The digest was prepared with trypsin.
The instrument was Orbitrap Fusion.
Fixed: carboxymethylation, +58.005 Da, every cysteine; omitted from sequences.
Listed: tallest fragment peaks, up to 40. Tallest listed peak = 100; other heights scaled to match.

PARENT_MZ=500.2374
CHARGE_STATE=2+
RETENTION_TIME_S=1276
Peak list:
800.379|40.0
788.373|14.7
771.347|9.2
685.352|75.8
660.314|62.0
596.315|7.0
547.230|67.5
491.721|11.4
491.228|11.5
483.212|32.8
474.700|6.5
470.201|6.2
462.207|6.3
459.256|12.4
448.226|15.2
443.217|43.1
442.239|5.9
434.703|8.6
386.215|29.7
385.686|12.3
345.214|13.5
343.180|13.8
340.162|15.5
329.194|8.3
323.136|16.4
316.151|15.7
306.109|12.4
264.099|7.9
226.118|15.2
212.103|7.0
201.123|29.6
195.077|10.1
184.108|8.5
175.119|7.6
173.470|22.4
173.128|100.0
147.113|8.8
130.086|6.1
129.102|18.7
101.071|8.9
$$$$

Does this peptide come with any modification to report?
No.

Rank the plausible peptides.
NPQICGPGR
Probability correct: 99%

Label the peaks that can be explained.
imm. Q 101.071
y1 175.119
a2 184.108
b2-NH3 195.077
b2 212.103
int. PQ 226.118
b3-NH3 323.136
y3 329.194
b3 340.162
y4 386.215
y8-NH3^2 434.703
y8^2 443.217
precursor-H2O^2 491.228
precursor-NH3^2 491.721
y5 547.230
y6 660.314
y7-NH3 771.347
y7 788.373

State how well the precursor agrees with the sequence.
Using the theoretical m/z of 500.2375, one obtains an error of -0.1 ppm.

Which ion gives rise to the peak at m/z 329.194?
For m/z 329.194, the assignment is y3: the last 3 residues (PGR), charge 1+.

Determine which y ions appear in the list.
y1, y3, y4, y5, y6, y7 and y8.